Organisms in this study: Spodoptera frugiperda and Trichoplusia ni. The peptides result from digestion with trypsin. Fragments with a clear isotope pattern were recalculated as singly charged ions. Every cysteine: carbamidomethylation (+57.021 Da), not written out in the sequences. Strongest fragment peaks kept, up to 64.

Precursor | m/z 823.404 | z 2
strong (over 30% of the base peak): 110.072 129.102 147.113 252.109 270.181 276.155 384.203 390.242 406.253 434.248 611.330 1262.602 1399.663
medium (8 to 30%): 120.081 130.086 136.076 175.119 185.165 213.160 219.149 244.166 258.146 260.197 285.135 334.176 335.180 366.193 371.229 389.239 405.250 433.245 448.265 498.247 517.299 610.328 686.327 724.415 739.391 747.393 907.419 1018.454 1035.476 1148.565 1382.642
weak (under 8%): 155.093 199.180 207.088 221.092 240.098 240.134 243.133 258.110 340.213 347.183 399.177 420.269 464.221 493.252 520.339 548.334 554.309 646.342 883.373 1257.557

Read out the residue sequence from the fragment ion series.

In neutral form, the 2+ precursor at m/z 823.404 has a mass of 1644.793 Da.

y ions read from the C-terminal end; the starting point is water plus a proton (19.018):
y1 147.113: +128.095 = K
y2 260.197: +113.084 = L/I
y4 517.299: +257.102 = a gap that may be A + W, or C(+57.02) + P, or E + Q (this step gives no order)
y5 646.342: +129.043 = E
y6 747.393: +101.051 = T
y7 907.419: +160.026 = C(+57.02)
y8 1035.476: +128.057 = Q
y9 1148.565: +113.089 = L/I
y10 1262.602: +114.037 = N
y11 1399.663: +137.061 = H
From the end of the y ladder to the whole peptide (MH+): 246.14 = a gap that may be F + V (this step gives no order)

b ions, from the N-terminus, starting at a proton (1.007):
b(n) 384.203: +383.196 = an unresolved gap
b(n) 498.247: +114.044 = N
b(n) 611.330: +113.083 = L/I
b(n) 739.391: +128.061 = Q

Partial sequence: (246.14 Da)HNLQCTE(257.102 Da)LK. L stands for leucine or isoleucine, which have the same mass.

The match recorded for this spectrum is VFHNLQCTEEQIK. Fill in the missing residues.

246.14 = VF (calculated 246.137)
257.102 = EQ (calculated 257.101)
Its calculated mass is 1644.793 Da, and the precursor gives 1644.793.

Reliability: almost certain, 98%
Explained peaks:
147.113  y1
260.197  y2
517.299  y4
646.342  y5
747.393  y6
907.419  y7
1035.476  y8
1148.565  y9
1262.602  y10
1399.663  y11
384.203  b3
498.247  b4
611.330  b5
739.391  b6
129.102  y1-H2O
130.086  y1-NH3
371.229  y3-NH3
1018.454  y8-NH3
1382.642  y11-NH3
366.193  b3-H2O
219.149  a2
240.098  EQ-H2O internal
252.109  HN internal
258.110  EQ internal
285.135  FH internal
399.177  FHN internal
493.252  HNLQ internal
110.072  imm H
120.081  imm F